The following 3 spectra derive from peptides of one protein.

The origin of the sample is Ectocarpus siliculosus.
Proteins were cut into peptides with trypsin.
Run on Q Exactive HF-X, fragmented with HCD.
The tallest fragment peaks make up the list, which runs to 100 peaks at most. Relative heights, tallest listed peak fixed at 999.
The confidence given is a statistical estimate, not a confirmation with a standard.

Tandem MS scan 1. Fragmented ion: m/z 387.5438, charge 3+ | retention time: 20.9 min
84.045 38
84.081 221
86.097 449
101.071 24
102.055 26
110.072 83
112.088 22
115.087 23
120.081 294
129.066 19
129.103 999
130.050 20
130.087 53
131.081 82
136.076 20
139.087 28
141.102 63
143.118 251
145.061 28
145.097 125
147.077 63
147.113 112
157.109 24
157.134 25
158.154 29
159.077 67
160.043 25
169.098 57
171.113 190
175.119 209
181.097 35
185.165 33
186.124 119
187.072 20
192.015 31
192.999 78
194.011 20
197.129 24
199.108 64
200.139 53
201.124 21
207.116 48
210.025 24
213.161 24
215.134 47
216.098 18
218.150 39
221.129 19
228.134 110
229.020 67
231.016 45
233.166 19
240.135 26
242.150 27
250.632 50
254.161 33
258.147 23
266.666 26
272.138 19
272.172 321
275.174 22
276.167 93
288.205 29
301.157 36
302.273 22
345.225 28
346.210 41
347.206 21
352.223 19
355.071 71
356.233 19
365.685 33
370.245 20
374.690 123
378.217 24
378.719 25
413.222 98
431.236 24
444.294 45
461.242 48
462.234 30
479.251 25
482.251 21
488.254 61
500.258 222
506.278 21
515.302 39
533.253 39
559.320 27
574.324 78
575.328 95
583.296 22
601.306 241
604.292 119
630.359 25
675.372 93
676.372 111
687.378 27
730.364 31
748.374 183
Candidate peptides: {"GKGGIFTSHTR": "very high, 99%"}
Ion assignments:
86.097	Imm-L/I
120.081	Imm-F
601.306	y5
500.258	y4
84.081	Imm-K-NH3
175.119	y1
748.374	y6
374.690	y6 2+
186.124	b2
228.134	internal GGI
413.222	y3
276.167	y2
110.072	Imm-H
488.254	y9 2+
169.098	b2-NH3
250.632	y4 2+
207.116	y3 2+
301.157	y5 2+
365.685	y6-H2O 2+
730.364	y6-H2O
479.251	y9-H2O 2+
431.236	y7 2+
157.109	y1-H2O
112.088	Imm-R-NH3
583.296	y5-H2O
482.251	y4-H2O

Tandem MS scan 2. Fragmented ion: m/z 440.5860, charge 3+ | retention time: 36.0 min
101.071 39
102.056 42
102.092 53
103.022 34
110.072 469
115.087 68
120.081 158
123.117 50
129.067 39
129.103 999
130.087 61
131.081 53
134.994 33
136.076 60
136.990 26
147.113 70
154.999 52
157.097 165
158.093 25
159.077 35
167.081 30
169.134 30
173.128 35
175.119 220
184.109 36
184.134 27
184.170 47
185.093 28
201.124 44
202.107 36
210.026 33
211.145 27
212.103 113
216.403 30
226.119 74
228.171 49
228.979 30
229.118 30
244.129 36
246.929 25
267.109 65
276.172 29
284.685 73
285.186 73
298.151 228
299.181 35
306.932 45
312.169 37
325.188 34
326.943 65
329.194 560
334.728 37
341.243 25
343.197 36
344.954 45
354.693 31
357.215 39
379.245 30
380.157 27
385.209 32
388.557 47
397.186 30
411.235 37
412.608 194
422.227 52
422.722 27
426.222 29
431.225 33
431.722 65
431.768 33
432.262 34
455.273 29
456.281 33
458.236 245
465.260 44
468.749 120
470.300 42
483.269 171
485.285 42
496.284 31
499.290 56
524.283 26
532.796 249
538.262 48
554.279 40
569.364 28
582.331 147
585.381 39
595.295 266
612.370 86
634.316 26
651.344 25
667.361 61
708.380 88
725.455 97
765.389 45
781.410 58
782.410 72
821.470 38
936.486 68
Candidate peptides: {"GVVKDLIHEPGR": "very high, 99%"}
Ion assignments:
129.103	a2
329.194	y3
110.072	Imm-H
595.295	y5
532.796	y9 2+
458.236	y4
298.151	y5 2+
175.119	y1
157.097	b2
582.331	y10 2+
468.749	y8 2+
725.455	b7
708.380	y6
612.370	b6
936.486	y8
267.109	internal HE
499.290	b5
228.171	a3
388.557	y10 3+
201.124	internal DL-CO
470.300	internal KDLI
102.056	Imm-E
357.215	internal KDL
821.470	y7
411.235	y7 2+
312.169	y3-NH3
244.129	internal KD
343.197	internal VKD
456.281	internal VKDL
496.284	b9 2+
354.693	y6 2+
229.118	internal DL
524.283	y9-NH3 2+
158.093	y1-NH3

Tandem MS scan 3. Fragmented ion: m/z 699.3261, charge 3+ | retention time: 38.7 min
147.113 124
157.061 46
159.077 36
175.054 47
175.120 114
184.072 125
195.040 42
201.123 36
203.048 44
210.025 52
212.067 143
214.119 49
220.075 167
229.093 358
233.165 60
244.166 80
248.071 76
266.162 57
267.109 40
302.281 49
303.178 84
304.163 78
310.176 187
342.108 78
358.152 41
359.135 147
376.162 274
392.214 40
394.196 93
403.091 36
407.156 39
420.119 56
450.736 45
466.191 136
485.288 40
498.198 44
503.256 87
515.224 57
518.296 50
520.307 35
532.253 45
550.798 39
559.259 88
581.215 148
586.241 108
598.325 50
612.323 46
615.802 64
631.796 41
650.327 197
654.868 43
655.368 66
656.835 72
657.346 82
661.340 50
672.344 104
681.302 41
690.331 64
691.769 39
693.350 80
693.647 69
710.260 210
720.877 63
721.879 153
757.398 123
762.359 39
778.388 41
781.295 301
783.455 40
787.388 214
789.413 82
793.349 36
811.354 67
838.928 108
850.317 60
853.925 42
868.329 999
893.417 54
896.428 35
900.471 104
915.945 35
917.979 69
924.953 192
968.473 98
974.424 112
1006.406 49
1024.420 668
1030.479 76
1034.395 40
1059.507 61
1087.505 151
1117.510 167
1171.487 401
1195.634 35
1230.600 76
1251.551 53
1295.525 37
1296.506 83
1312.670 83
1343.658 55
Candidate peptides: {"C(cam)SGDYAVLISHDEEKGTSK": "very high, 99%"}
Ion assignments:
924.953	y17 2+
1117.510	y10
220.075	a2
721.879	y13 2+
147.113	y1
757.398	y14 2+
838.928	y15 2+
672.344	y12 2+
968.473	y18 2+
559.259	y10 2+
1030.479	y9
248.071	b2
1230.600	y11
693.647	prec-NH3 3+
615.802	y11 2+
420.119	b4
893.417	y8
778.388	y7
392.214	y4
520.307	y5
915.945	y17-H2O 2+

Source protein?
Uncharacterized protein (Esi_0092_0010, D7G8U3).

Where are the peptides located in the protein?
GKGGIFTSHTR (11-21), GVVKDLIHEPGR (43-54), CSGDYAVLISHDEEKGTSK (129-147).

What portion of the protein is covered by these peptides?
They account for 42 of the protein's 254 residues (17%).